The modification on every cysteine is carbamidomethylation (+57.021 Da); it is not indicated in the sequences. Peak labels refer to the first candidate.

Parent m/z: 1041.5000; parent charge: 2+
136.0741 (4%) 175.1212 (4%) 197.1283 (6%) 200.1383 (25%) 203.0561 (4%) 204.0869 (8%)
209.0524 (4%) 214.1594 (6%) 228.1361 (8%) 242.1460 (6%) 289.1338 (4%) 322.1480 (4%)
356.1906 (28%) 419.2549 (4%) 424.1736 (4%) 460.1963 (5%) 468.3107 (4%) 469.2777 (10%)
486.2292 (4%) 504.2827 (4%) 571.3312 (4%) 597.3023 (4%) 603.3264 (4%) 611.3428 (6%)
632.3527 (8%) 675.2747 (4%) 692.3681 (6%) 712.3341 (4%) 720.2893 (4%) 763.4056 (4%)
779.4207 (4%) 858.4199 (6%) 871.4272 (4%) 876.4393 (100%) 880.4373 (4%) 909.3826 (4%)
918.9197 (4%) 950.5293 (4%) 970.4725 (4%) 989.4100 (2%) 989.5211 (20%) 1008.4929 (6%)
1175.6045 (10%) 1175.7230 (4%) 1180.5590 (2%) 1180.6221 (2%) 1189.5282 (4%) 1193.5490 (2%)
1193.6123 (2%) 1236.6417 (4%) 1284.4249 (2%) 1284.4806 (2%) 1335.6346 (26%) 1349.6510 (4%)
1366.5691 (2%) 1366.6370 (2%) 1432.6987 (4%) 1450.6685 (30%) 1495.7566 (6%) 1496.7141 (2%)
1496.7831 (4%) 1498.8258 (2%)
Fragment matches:
ion	m/z
y1	175.1212
y5	692.3681
y7	876.4393
y8	989.5211
y9	1175.6045
y10	1335.6346
y11	1450.6685
b2	228.1361
b3	356.1906
b4	469.2777
b5	632.3527
y2-NH3	289.1338
y7-H2O	858.4199
y14-H2O(2+)	918.9197
b9-NH3	1189.5282
a2	200.1383
Y immonium	136.0741
Sequence: NIQLYDCWLPSWSLMR (prob. 99%)
Mods: only the fixed ones
Elemental formula: C95H140N24O25S2
Calculated monoisotopic mass: 2080.9863 Da
Matched intensity: 63%
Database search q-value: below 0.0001
Observed mass: 2080.985 Da
Order taken from the database: N1-I2, P10-S11, W12-M15

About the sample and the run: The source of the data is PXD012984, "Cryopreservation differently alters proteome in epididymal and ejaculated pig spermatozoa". The biological source of the sample is Sus scrofa domesticus. Sperm pellets extracted in urea/thiourea/CHAPS buffer, cleaned by 1D SDS-PAGE, in-gel trypsin digestion; nanoLC C18 180 min gradient on TripleTOF 5600, data-dependent acquisition for the spectral library and SWATH for quantification. Sample conditions: material: spermatozoa. Cleavage enzyme: trypsin. Instrument = TripleTOF 5600.